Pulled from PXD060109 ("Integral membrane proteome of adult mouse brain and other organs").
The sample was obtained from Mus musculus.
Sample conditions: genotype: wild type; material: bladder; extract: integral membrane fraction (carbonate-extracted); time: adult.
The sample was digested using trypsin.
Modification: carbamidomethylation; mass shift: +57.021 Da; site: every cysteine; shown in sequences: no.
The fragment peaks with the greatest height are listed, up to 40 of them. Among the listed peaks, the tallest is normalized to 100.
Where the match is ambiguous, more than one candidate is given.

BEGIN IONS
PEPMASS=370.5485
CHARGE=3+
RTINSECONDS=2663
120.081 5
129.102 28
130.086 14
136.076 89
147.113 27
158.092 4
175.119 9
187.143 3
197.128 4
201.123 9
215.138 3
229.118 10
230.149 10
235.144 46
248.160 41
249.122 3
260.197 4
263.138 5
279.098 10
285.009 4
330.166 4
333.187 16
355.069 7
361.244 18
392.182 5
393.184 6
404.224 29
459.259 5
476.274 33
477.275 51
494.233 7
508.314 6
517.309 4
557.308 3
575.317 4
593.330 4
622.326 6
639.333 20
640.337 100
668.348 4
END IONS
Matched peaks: y(1) +R = 175.119, y(3) +GT = 333.187, y(4) +A = 404.224, y(5) +L = 517.309, b(5) = 593.330, y(1)-NH3 = 158.092, b(5)-H2O = 575.317, b(9)-H2O^2 = 459.259, imm(Y) = 136.076
Peptide call: KIYSTLAGTR (90%)
Calculated mass: 1108.6241 Da
Precursor mass error: -0.3 ppm
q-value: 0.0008
Protein: Electrogenic aspartate/glutamate antiporter SLC25A12, mitochondrial (Slc25a12, Q8BH59)
Order not shown by the fragments: K1-T5, G8-T9